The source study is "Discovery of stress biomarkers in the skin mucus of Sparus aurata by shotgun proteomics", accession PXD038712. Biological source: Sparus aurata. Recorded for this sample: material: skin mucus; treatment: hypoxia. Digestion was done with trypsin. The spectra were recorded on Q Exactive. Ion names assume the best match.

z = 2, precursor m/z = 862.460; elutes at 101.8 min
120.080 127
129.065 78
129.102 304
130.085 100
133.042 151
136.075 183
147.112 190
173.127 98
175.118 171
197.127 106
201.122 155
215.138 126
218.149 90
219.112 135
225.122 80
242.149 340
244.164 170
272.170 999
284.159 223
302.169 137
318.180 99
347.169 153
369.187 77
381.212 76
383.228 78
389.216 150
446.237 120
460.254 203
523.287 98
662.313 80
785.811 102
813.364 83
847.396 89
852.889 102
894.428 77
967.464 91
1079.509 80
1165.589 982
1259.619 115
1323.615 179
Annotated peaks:
y1	175.118
y2	272.170
y11	1165.589
b2	242.149
b3	389.216
b4	460.254
y3-H2O	369.187
b2-NH3	225.122
internal VP	197.127
internal FA	219.112
internal FAV	318.180
internal QFA	347.169
internal QFAV	446.237
immonium F	120.080
Candidate sequences:
- IQFAVPANAPTNLDPR (fairly confident, 90%)
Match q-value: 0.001; Protein match: Protein phosphatase 1 regulatory subunit 1B (PPP1R1B, A0A671XFV1); Observed mass: 1722.905 Da; Order taken from the database: I1-Q2, P6-D14